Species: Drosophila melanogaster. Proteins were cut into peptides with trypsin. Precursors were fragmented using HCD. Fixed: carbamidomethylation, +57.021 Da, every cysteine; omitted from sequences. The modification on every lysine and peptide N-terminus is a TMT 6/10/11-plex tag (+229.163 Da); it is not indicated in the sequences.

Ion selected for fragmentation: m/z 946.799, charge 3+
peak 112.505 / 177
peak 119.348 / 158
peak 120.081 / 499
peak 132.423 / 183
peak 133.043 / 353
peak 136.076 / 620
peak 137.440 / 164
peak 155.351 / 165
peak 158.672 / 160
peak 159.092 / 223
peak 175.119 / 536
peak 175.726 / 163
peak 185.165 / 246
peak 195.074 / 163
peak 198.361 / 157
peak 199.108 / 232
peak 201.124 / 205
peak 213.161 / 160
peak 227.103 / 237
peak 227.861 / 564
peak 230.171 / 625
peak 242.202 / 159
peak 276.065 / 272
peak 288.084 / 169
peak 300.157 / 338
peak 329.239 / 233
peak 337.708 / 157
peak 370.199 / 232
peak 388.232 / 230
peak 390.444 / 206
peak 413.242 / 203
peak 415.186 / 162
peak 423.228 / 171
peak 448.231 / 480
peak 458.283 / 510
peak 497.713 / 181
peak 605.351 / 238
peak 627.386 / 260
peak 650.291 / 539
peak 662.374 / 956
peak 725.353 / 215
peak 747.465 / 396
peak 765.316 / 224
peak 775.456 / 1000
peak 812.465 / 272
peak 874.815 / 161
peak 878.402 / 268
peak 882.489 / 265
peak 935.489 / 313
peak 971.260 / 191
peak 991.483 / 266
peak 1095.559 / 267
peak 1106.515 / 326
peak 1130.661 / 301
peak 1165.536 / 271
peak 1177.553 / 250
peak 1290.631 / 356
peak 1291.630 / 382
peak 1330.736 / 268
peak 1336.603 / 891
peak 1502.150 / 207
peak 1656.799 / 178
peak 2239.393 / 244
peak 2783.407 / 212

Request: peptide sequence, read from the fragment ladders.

Precursor: m/z 946.799; charge: 3+; neutral mass: 2837.375 Da.

y ladder, starting at 19.018 for water plus a proton, read from the C-terminus:
y1 175.119: +156.101 = R
y3 448.231: +273.112 = possibly C(+57.02) + L/I, or S + W
y5 650.291: +202.060 = possibly A + M, or D + S
y6 765.316: +115.025 = D
y7 878.402: +113.086 = L/I
y8 991.483: +113.081 = L/I
y9 1106.515: +115.032 = D
y10 1177.553: +71.038 = A
y11 1290.631: +113.078 = L/I
Delta mass, final y ion to intact peptide (MH+): 1547.75 = a stretch that the mass alone does not identify

Here is the b series, read from the N-terminus and starting from a proton (1.007):
b1 329.239: +328.232 = V with the terminal +229.16
b2 458.283: +129.044 = E
b3 605.351: +147.068 = F
b4 662.374: +57.023 = G
b5 775.456: +113.082 = L/I
b6 935.489: +160.033 = C(+57.02)
b8 1165.536: +230.047 = tentatively D + D
b10 1336.603: +171.067 = possibly G + N

The complement of y 1290.631 lies 212.16 from b 1336.603: possibly L/I + V

Reading, N- to C-terminus: VEFGLC[gap 230.047][gap 171.067][gap 212.16]LADLLD[gap 202.060][gap 273.112]R (unresolved stretches are given as masses). Any L could be I.

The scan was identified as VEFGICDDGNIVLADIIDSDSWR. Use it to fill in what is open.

Gap 230.047 -> DD (230.054)
Gap 171.067 -> GN (171.064)
Gap 212.16 -> IV (212.152)
Gap 202.060 -> SD (202.059)
Gap 273.112 -> SW (273.111)
Peptide mass: 2837.374 Da (calculated).

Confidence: 99%
Assignments: 775.456 = b5 | 662.374 = b4 | 1336.603 = b10 | 230.171 = tag ion | 650.291 = y5 | 175.119 = y1 | 458.283 = b2 | 120.081 = imm F | 448.231 = y3 | 747.465 = a5 | 1291.630 = y11 M+1 | 1290.631 = y11 | 133.043 = imm C(cam) | 300.157 = internal LAD | 1106.515 = y9 | 935.489 = b6 | 276.065 = internal CD | 1165.536 = b8 | 878.402 = y7 | 991.483 = y8 | 1177.553 = y10 | 185.165 = internal IV-CO | 605.351 = b3 | 329.239 = b1 | 765.316 = y6 | 159.092 = imm W | 413.242 = internal LADI | 288.084 = internal DDG | 213.161 = internal IV